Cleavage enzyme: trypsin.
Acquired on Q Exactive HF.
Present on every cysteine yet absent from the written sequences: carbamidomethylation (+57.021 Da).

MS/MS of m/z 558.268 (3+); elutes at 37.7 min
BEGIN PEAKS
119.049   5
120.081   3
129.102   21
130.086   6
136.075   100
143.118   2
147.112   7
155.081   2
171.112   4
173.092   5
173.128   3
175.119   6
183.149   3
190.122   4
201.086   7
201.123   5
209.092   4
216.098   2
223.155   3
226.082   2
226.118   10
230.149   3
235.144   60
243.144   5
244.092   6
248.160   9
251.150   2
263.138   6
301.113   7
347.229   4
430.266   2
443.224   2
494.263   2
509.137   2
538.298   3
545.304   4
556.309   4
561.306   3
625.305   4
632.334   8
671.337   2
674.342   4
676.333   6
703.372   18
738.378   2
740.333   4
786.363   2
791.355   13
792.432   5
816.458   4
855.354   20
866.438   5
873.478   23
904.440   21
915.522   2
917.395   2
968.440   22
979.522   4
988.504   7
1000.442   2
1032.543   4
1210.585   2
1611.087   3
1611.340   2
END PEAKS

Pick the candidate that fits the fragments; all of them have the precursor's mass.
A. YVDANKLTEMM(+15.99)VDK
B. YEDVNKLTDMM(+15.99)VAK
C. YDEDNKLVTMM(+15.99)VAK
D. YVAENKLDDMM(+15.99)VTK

Choice D, YVAENKLDDMM(+15.99)VTK. Matching the b and y ions to the spectrum gives 2 for A, 1 for B, 1 for C and 10 for D.

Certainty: strong
Competing matches: YVAENKLDDM(+15.99)MVTK (very weak)
Annotation, taking the likeliest candidate: {"y1-H2O": 129.102, "y1-NH3": 130.086, "immonium Y": 136.075, "int. VA-CO": 143.118, "y1": 147.112, "int. VA": 171.112, "int. AE-CO": 173.092, "int. VT-CO": 173.128, "int. AE": 201.086, "int. VT": 201.123, "int. EN-CO": 216.098, "int. EN-H2O": 226.082, "y2-H2O": 230.149, "a2": 235.144, "int. NK": 243.144, "int. EN": 244.092, "y2": 248.160, "b2": 263.138, "y3": 347.229, "y4-CH4SO": 430.266, "int. AENK": 443.224, "y4": 494.263, "int. DDMM(+15.99)": 509.137, "y5-CH4SO": 561.306, "y5": 625.305, "y6-CH4SO": 676.333, "y6": 740.333, "y7-CH4SO": 791.355, "y7": 855.354, "y8-CH4SO": 904.440, "y8": 968.440, "y9-CH4SO": 1032.543, "y10": 1210.585}